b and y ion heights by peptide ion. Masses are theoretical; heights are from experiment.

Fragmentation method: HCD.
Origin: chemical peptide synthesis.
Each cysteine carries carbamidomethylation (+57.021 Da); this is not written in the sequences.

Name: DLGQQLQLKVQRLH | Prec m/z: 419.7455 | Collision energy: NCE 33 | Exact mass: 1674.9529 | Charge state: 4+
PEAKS
156.077;999 y1|652.389;709 y5|567.859;629 y9++|553.320;549 y4|447.288;490 y7++|631.888;490 y10++|390.746;410 y6++|229.118;400 b2|511.317;360 y8++|780.484;340 y6
425.262;200 y3|893.568;200 y7|269.161;110 y2|326.698;110 y5++|1021.627;90 y8|414.198;60 b4|286.140;40 b3|542.257;40 b5|378.908;30 y9+++|483.288;30 y12+++
724.428;30 y12++|277.164;20 y4++|298.527;10 y7+++
END

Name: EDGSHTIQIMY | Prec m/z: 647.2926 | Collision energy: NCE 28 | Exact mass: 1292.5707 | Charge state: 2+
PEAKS
981.464;999 b9|868.380;849 b8|182.081;440 y1|313.122;440 y2|434.693;280 b8++|1112.504;180 b10|740.321;160 b7|491.235;150 b9++|627.237;80 b6|314.122;40 b6++
526.189;40 b5|245.077;10 b2
END

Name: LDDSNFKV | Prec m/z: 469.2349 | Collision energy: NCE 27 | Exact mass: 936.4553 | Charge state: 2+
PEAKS
824.378;999 y7|709.352;659 y6|229.118;320 b2|246.181;180 y2|594.325;150 y5|393.250;90 y3|118.086;70 y1|344.145;60 b3|507.293;50 y4|545.220;30 b5
410.695;10 b7++
END

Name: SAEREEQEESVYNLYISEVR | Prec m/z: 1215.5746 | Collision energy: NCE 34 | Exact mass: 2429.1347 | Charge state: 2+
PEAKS
1072.019;999 y17++|274.187;859 y2|175.119;739 y1|1342.700;569 y11|1156.600;480 y9|702.305;450 b6|1471.743;450 y12|490.262;390 y4|832.874;370 b14++|1088.449;370 b9
766.409;320 y6|1274.550;310 b11|959.406;290 b8|1728.844;250 y14|993.536;240 y8|1600.785;240 y13|444.220;230 b4|1255.668;220 y10|573.263;210 b5|603.346;200 y5
1551.656;200 b13|1664.740;200 b14|879.493;190 y7|1175.481;180 b10|1437.613;150 b12|1827.803;80 b15|159.076;60 b2|719.310;60 b12++|1136.540;60 y18++|830.364;50 b7
1986.929;50 y16
END

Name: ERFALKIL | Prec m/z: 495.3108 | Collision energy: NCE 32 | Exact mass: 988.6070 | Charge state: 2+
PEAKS
745.436;999 b6|617.341;649 b5|429.763;470 b7++|245.186;220 y2|132.102;140 y1|504.257;100 b4|858.520;60 b7|286.151;40 b2|373.221;40 b6++|373.281;20 y3
END

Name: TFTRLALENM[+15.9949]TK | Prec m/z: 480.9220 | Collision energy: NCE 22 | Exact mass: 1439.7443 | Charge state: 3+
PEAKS
596.821;999 y10++|670.356;220 y11++|249.123;100 b2|638.281;100 y5|690.393;80 b6|751.365;80 y6|509.239;70 y4|345.700;60 b6++|376.186;30 y6++|402.242;30 b7++
310.182;20 b5++|546.298;20 y9++|803.477;20 b7|619.356;10 b5
END

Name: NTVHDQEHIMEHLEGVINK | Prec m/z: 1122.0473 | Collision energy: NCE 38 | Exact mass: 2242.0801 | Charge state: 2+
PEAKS
261.156;999 y2|961.412;859 b8|736.323;759 b12++|216.098;689 b2|374.240;679 y3|567.252;539 b5|824.353;539 b7|1074.496;509 b9|530.330;490 y5|1334.579;250 b11
452.225;240 b4|1205.537;240 b10|667.793;230 b11++|695.311;210 b6|857.386;200 b14++|147.113;180 y1|772.456;180 y7|885.897;170 b15++|792.865;130 b13++
END

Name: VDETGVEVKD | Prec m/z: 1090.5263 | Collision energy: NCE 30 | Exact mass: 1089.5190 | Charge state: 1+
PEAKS
730.325;999 b7|502.214;689 b5|262.140;519 y2|490.251;410 y4|601.283;360 b6|876.431;350 y8|829.394;320 b8|646.341;280 y6|361.208;180 y3|747.388;170 y7
445.193;140 b4|344.145;110 b3
END

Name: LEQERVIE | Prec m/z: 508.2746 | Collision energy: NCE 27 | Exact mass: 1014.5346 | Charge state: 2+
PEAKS
773.415;999 y6|755.405;500 b6|243.134;370 b2|902.458;340 y7|378.206;260 b6++|645.357;190 y5|148.060;180 y1|868.489;150 b7|261.145;120 y2|656.336;90 b5
328.672;80 b5++|516.314;80 y4|387.211;50 y6++|434.748;20 b7++
END

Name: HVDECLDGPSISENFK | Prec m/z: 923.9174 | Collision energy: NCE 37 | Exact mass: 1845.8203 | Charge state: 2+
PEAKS
237.135;999 b2|624.299;490 y5|869.346;480 b7|294.181;390 y2|978.489;360 y9|408.224;310 y3|352.162;280 b3|147.113;260 y1|481.204;250 b4|641.235;250 b5
926.367;220 b8|754.319;200 b6|537.267;130 y4|921.468;130 y8|1093.516;130 y10|1110.452;130 b10|737.383;90 y6|1610.700;60 y14|1223.536;50 b11|824.415;30 y7
1495.673;30 y13|463.687;20 b8++|1023.420;20 b9|1310.568;20 b12|1366.631;20 y12|1439.611;20 b13|1709.769;20 y15|512.214;10 b9++
END

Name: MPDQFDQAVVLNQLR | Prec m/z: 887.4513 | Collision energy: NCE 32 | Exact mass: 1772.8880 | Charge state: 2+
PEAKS
742.457;999 y6|1155.648;859 y10|912.562;769 y8|841.525;739 y7|643.389;709 y5|1040.621;629 y9|1302.716;569 y11|530.305;460 y4|472.186;380 b4|344.127;300 b3
821.931;300 y14++|1545.802;250 y13|734.281;240 b6|175.119;220 y1|1430.775;160 y12|619.254;150 b5|229.101;140 b2|416.262;140 y3|288.203;110 y2|933.377;90 b8
1032.446;90 b9|862.340;80 b7|1131.514;40 b10|1642.855;40 y14|1244.598;20 b11|715.891;10 y12++|773.405;10 y13++
END

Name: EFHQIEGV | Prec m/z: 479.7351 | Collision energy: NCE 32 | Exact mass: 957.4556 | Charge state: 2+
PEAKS
175.108;999 y2|542.236;879 b4|118.086;769 y1|414.177;549 b3|655.320;380 b5|784.362;210 b6|841.384;130 b7|682.352;30 y6|304.150;20 y3
END